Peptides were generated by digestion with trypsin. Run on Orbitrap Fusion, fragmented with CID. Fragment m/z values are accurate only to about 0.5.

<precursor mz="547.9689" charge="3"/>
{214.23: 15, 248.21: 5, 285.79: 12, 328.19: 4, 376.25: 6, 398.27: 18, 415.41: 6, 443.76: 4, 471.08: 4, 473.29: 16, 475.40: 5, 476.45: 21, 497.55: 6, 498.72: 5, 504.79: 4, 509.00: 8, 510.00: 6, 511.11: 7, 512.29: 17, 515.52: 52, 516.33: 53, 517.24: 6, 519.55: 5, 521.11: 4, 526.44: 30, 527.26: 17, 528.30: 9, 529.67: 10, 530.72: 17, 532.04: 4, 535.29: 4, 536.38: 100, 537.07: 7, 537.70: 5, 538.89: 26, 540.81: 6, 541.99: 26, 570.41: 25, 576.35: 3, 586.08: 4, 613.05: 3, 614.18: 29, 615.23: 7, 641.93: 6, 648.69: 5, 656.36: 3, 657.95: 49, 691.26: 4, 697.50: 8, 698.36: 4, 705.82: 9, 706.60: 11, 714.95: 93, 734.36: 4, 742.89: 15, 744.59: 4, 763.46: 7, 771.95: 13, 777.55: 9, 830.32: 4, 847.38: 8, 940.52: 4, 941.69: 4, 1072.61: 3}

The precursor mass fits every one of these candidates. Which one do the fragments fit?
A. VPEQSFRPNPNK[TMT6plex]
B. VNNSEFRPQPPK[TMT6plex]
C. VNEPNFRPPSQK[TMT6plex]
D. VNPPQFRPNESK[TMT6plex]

Answer: B
Looking at matched b and y ions, we get 7 for A, 18 for B, 8 for C and 6 for D.

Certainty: 0.99
Peak assignments: b2 214.23 | y3++ 285.79 | b3 328.19 | y1 376.25 | b4-NH3 or y5++ 398.27 | y2 473.29 | y6++ 476.45 | a5 516.33 | b9++ 536.38 | precursor-H2O+++ 541.99 | y3 570.41 | y8++ 614.18 | y9++ 657.95 | b6 691.26 | y10++ 714.95 | y11++ 771.95 | y5-H2O 777.55 | b7 847.38 | b9 1072.61